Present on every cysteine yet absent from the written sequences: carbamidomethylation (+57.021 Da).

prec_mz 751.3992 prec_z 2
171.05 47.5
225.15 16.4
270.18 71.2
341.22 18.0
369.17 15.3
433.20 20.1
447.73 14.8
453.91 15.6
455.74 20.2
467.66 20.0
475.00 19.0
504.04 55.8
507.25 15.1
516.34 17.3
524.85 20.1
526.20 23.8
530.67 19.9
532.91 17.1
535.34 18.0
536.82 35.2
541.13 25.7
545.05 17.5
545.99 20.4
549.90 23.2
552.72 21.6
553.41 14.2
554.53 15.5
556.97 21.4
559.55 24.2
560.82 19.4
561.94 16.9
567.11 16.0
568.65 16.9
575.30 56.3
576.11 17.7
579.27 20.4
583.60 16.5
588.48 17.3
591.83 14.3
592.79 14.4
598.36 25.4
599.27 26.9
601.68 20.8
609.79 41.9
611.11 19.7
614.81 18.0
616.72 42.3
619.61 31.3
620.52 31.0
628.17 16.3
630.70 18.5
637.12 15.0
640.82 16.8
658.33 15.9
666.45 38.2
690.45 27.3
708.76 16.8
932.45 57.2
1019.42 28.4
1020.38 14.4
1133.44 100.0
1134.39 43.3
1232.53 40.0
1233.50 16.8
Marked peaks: 433.20 is y4 | 575.30 is y6 +AA | 690.45 is y7 +N(+0.98) | 932.45 is y10 +GNA | 1019.42 is y11 +S | 1133.44 is y12 +N | 1232.53 is y13 +V | 616.72 is y13++ | 666.45 is y14++ +V | 171.05 is b2 +AV | 270.18 is b3 +V | 369.17 is b4 +V | 341.22 is a4 | 599.27 is a7 | 576.11 is y6 iso1 | 1020.38 is y11 iso1 | 1134.39 is y12 iso1 | 1233.50 is y13 iso1
Peptide: AVVVNSGNAN(+0.98)AATGKK
Chance of being right: 0.95
Molecular formula: C62H108N20O23
Calculated mass: 1500.7896 Da
Precursor error: -3.8 ppm
Bond coverage: 8 of 15
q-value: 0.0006
Protein match: Arginine biosynthesis bifunctional protein ArgJ (argJ, D6GTX8)
Measured neutral mass: 1500.784 Da
Stretches of unproven order: A1-V2, G7-A9, T13-K16

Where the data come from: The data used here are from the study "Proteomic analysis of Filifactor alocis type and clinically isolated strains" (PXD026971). Source organism: Filifactor alocis. Sample details: material: cells; medium: fastidious anaerobe agar; time: 3 days; extract: tryptic digest (PreOmics iST). The sample was digested using trypsin. The peptide ions were fragmented by HCD; the mass spectrometer was Orbitrap Fusion. Low-resolution MS/MS; allow 0.5 m/z on fragment masses.